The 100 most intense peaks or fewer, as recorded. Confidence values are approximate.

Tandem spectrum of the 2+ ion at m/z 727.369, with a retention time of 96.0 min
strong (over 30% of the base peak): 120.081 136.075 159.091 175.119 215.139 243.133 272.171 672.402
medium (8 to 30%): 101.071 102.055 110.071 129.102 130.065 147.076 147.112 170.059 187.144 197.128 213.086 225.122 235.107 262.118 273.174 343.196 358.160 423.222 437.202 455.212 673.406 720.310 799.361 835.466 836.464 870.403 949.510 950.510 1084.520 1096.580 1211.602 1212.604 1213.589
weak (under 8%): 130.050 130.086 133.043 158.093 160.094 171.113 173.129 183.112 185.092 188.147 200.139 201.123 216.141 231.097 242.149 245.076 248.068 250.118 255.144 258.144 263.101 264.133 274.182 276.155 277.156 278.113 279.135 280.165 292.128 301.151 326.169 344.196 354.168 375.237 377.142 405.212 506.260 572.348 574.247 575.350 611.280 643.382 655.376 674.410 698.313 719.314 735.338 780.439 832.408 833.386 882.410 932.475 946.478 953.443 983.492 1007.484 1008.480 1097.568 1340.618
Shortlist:
1) IEDFNYPSITVR: confident, 99%
PTMs: none
Molecular formula: C66H100N16O21
Explained intensity: 44%
Cleavages seen: 8 of 11
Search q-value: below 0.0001
Observed mass: 1452.723 Da
Annotated peaks: 102.06 is imm. E | 120.08 is imm. F | 136.08 is imm. Y | 158.09 is y1-NH3 | 175.12 is y1 | 215.14 is a2 | 216.14 is a2 iso1 | 225.12 is b2-H2O | 243.13 is b2 | 358.16 is b3 | 375.24 is y3 | 377.14 is internal DFN | 575.35 is y5 | 655.38 is y6-NH3 | 672.40 is y6 | 673.41 is y6 iso1 | 674.41 is y6 iso2 | 835.47 is y7 | 836.46 is y7 iso1 | 932.48 is y8-NH3 | 949.51 is y8 | 950.51 is y8 iso1 | 1096.58 is y9 | 1211.60 is y10 | 1212.60 is y10 iso1

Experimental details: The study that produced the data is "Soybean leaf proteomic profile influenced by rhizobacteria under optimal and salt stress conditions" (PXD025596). The origin of the sample is Glycine max. Sample details: material: leaf; setting: growth chamber, vermiculite; time: 28 days after planting. The proteins had been digested by trypsin. Which instrument? Q Exactive HF.